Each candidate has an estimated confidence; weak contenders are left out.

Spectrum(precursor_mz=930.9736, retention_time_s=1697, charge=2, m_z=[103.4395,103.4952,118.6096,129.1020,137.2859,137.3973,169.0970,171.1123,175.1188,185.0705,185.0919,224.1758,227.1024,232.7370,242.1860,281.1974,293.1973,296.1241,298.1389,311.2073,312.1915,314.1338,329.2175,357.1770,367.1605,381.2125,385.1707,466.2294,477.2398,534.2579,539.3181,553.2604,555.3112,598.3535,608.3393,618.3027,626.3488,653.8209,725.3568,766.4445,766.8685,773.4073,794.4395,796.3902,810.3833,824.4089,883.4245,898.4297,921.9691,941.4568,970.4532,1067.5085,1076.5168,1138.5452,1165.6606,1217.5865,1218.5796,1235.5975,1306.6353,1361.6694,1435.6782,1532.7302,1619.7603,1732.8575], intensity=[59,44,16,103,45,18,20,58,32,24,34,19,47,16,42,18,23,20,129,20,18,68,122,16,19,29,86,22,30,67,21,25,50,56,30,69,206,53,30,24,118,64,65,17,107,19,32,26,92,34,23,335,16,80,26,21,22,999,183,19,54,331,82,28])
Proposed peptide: KLSPEAPAPSSATFGSTGR, 99%
PTMs: none; Molecular formula: C80H129N23O28; Precursor error: -2.7 ppm; Bond coverage: 14 of 18; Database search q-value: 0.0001; From protein: Proline-rich basic protein 1 (PROB1, E7EW31); Position in protein: 258-276; Organism: Homo sapiens; Measured neutral mass: 1859.933 Da; Residues the ladder does not order: T13-F14, G15-G18
Peak annotations: 1235.5975 is y13, 1067.5085 is y11, 1532.7302 is y16, 626.3488 is b6, 1306.6353 is y14, 298.1389 is internal-PEA, 329.2175 is b3, 766.8685 is y16^2, 810.3833 is y17^2, 921.9691 is precursor-H2O^2, 385.1707 is internal-SPEA, 1619.7603 is y17, 1138.5452 is y12, 618.3027 is y13^2, 314.1338 is internal-SPE, 534.2579 is y11^2, 794.4395 is b8, 598.3535 is a6, 1435.6782 is y15, 653.8209 is y14^2, 555.3112 is b5, 227.1024 is internal-PE, 242.1860 is b2, 185.0919 is internal-SP, 175.1188 is y1, 883.4245 is y9, 608.3393 is b6-H2O, 725.3568 is y7, 477.2398 is y5, 1732.8575 is y18, 766.4445 is a8, 970.4532 is y10, 466.2294 is internal-PEAPA, 1218.5796 is y13-NH3, 1217.5865 is y13-H2O, 311.2073 is b3-H2O, 169.0970 is internal-AP, 296.1241 is internal-SPE-H2O, 224.1758 is b2-H2O, 312.1915 is b3-NH3, 796.3902 is y8

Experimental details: The sample analysed here came from Homo sapiens. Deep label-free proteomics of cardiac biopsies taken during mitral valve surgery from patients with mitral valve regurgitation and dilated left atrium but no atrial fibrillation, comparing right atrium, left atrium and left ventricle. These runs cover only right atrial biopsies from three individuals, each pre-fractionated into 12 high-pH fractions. Conditions of this sample: material: right atrium biopsy; clinical group: mitral valve regurgitation; fraction: 12. Proteins were proteolysed with trypsin. Instrument used: Q Exactive. Fragmentation used: HCD.